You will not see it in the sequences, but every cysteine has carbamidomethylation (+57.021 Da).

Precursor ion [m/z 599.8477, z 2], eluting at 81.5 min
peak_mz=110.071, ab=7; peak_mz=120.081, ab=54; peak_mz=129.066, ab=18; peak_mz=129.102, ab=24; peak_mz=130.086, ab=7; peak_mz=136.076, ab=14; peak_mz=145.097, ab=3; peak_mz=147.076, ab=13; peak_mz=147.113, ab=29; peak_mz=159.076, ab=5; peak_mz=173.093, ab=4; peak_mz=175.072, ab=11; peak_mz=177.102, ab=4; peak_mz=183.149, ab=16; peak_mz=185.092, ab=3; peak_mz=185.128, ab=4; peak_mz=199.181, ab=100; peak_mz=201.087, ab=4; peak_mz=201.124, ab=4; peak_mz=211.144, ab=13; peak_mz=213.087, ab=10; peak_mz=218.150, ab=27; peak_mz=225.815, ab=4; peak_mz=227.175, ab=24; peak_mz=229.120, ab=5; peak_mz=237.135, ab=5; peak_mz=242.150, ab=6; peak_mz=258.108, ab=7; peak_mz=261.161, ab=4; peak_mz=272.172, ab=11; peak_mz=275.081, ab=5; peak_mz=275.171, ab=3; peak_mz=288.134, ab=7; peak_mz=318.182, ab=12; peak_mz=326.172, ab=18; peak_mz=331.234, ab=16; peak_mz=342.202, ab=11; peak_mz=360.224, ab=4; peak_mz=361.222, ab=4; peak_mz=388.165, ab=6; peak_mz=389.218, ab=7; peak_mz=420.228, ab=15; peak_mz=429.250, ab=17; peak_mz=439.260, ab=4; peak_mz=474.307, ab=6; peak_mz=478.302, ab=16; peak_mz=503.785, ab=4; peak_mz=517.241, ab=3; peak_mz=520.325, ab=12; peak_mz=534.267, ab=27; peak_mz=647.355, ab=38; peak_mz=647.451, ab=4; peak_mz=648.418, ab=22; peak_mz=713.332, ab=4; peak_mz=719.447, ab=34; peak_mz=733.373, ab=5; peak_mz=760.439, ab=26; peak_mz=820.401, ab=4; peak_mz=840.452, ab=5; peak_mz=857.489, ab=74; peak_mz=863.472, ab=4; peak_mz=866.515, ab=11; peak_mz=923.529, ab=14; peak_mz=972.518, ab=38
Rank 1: LIDPLLNCLK
Conf.: 0.99
Chemical formula: C54H95N13O15S; Mass error: +1.4 ppm; Intensity explained: 56%; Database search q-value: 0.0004; Source protein: Phenylalanine ammonia-lyase (PAL2, A0A3Q7GQY4); Position in protein: 690-699; Taxon: Solanum lycopersicum; Measured neutral mass: 1197.681 Da; Order not shown by the fragments: C8-L9
Labelled peaks:
peak_mz=110.071, ab=7, annotation=unassigned; peak_mz=120.081, ab=54, annotation=unassigned; peak_mz=129.066, ab=18, annotation=unassigned; peak_mz=129.102, ab=24, annotation=y1-18; peak_mz=130.086, ab=7, annotation=y1-17; peak_mz=136.076, ab=14, annotation=unassigned; peak_mz=145.097, ab=3, annotation=unassigned; peak_mz=147.076, ab=13, annotation=unassigned; peak_mz=147.113, ab=29, annotation=y1; peak_mz=159.076, ab=5, annotation=unassigned; peak_mz=173.093, ab=4, annotation=unassigned; peak_mz=175.072, ab=11, annotation=unassigned; peak_mz=177.102, ab=4, annotation=unassigned; peak_mz=183.149, ab=16, annotation=int PL-28; peak_mz=185.092, ab=3, annotation=int DP-28; peak_mz=185.128, ab=4, annotation=unassigned; peak_mz=199.181, ab=100, annotation=a2; peak_mz=201.087, ab=4, annotation=unassigned; peak_mz=201.124, ab=4, annotation=int ID-28; peak_mz=211.144, ab=13, annotation=int PL; peak_mz=213.087, ab=10, annotation=int DP; peak_mz=218.150, ab=27, annotation=unassigned; peak_mz=225.815, ab=4, annotation=unassigned; peak_mz=227.175, ab=24, annotation=b2; peak_mz=229.120, ab=5, annotation=int ID; peak_mz=237.135, ab=5, annotation=unassigned; peak_mz=242.150, ab=6, annotation=unassigned; peak_mz=258.108, ab=7, annotation=unassigned; peak_mz=261.161, ab=4, annotation=unassigned; peak_mz=272.172, ab=11, annotation=unassigned; peak_mz=275.081, ab=5, annotation=int NC; peak_mz=275.171, ab=3, annotation=unassigned; peak_mz=288.134, ab=7, annotation=unassigned; peak_mz=318.182, ab=12, annotation=unassigned; peak_mz=326.172, ab=18, annotation=int IDP; peak_mz=331.234, ab=16, annotation=unassigned; peak_mz=342.202, ab=11, annotation=b3; peak_mz=360.224, ab=4, annotation=unassigned; peak_mz=361.222, ab=4, annotation=unassigned; peak_mz=388.165, ab=6, annotation=int LNC; peak_mz=389.218, ab=7, annotation=unassigned; peak_mz=420.228, ab=15, annotation=y3; peak_mz=429.250, ab=17, annotation=y7^2+; peak_mz=439.260, ab=4, annotation=b4; peak_mz=474.307, ab=6, annotation=unassigned; peak_mz=478.302, ab=16, annotation=unassigned; peak_mz=503.785, ab=4, annotation=unassigned; peak_mz=517.241, ab=3, annotation=y4-17; peak_mz=520.325, ab=12, annotation=unassigned; peak_mz=534.267, ab=27, annotation=y4; peak_mz=647.355, ab=38, annotation=y5; peak_mz=647.451, ab=4, annotation=unassigned; peak_mz=648.418, ab=22, annotation=unassigned; peak_mz=713.332, ab=4, annotation=unassigned; peak_mz=719.447, ab=34, annotation=unassigned; peak_mz=733.373, ab=5, annotation=unassigned; peak_mz=760.439, ab=26, annotation=y6; peak_mz=820.401, ab=4, annotation=unassigned; peak_mz=840.452, ab=5, annotation=unassigned; peak_mz=857.489, ab=74, annotation=y7; peak_mz=863.472, ab=4, annotation=unassigned; peak_mz=866.515, ab=11, annotation=unassigned; peak_mz=923.529, ab=14, annotation=unassigned; peak_mz=972.518, ab=38, annotation=y8
Likely also present: SSTGFAGIFLAK, charge 2, m/z 599.83; its peaks: 175.072 (b2) | 218.150 (y2) | 331.234 (y3) | 478.302 (y4) | 719.447 (y7) | 866.515 (y8) | 923.529 (y9)

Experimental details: Sample: Solanum lycopersicum. Recorded for this sample: strain: Micro-Tom; material: stamens from 10 mm floral buds. Digestion was done with trypsin. The measurements were made on Q Exactive.